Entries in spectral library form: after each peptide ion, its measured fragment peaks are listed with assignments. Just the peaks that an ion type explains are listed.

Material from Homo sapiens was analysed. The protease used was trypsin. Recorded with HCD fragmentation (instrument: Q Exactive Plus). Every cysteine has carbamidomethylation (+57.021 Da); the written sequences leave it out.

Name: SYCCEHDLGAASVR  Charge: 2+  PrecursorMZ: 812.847
peak 1374.580 108 y12
peak 1214.551 395 y11
peak 1054.522 208 y10
peak 952.288 293 b7
peak 925.485 569 y9
peak 804.335 180 parent-17^2
peak 788.427 571 y8
peak 687.800 999 y12^2
peak 679.288 157 y12-17^2
peak 673.405 441 y7
peak 607.779 296 y11^2
peak 560.313 541 y6
peak 463.247 131 y9^2
peak 411.133 131 b3
peak 257.160 95 y2-17
peak 223.107 247 a2
peak 175.119 286 y1
peak 133.043 379 imm(C(cam))
peak 110.071 145 imm(H)
Conf.: 99%

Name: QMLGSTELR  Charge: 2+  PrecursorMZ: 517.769
peak 906.479 108 y8
peak 775.431 773 y7
peak 662.347 999 y6
peak 605.322 237 y5
peak 508.763 712 parent-18^2
peak 417.242 29 y3
peak 413.187 50 b4-17
peak 388.220 50 y7^2
peak 379.214 67 y7-18^2
peak 373.190 32 b3
peak 356.165 52 b3-17
peak 355.179 54 b3-18
peak 288.203 197 y2
peak 260.106 105 b2
peak 243.079 45 b2-17
peak 242.096 224 b2-18
peak 232.111 156 a2
peak 175.119 118 y1
peak 171.113 38 int. LG
Conf.: 99%

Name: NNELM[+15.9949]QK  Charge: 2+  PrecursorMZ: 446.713
peak 664.332 158 y5
peak 646.318 97 y5-18
peak 535.290 249 y4
peak 471.294 59 y4-64
peak 438.205 57 parent-17^2
peak 422.207 225 y3
peak 358.136 77 b3
peak 341.109 59 b3-17
peak 275.171 92 y2
peak 258.145 88 y2-17
peak 257.161 52 y2-18
peak 229.093 127 b2
peak 212.067 136 b2-17
peak 147.113 246 y1
peak 130.086 178 y1-17
peak 129.102 999 y1-18
Conf.: 99%

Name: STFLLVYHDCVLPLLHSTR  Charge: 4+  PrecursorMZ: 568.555
peak 823.480 959 y7
peak 805.903 162 y13^2
peak 726.427 149 y6
peak 724.878 131 b12^2
peak 724.381 103 y12^2
peak 646.017 120 y16^3
peak 613.341 250 y5
peak 608.661 345 y15^3+i
peak 608.328 224 y15^3
peak 564.054 97 parent-18^4
peak 500.256 182 y4
peak 483.255 134 y12^3
peak 412.243 374 y7^2
peak 374.241 101 int. FLL
peak 363.198 143 y3
peak 336.151 82 b3
peak 318.144 259 b3-18
peak 307.173 112 y5^2
peak 250.634 102 y4^2
peak 227.175 104 int. LL
peak 199.179 118 int. LL-28
peak 189.087 269 b2
peak 175.120 112 y1
peak 161.092 313 a2
peak 136.076 320 imm(Y)
peak 120.081 999 imm(F)
peak 110.071 189 imm(H)
Conf.: 99%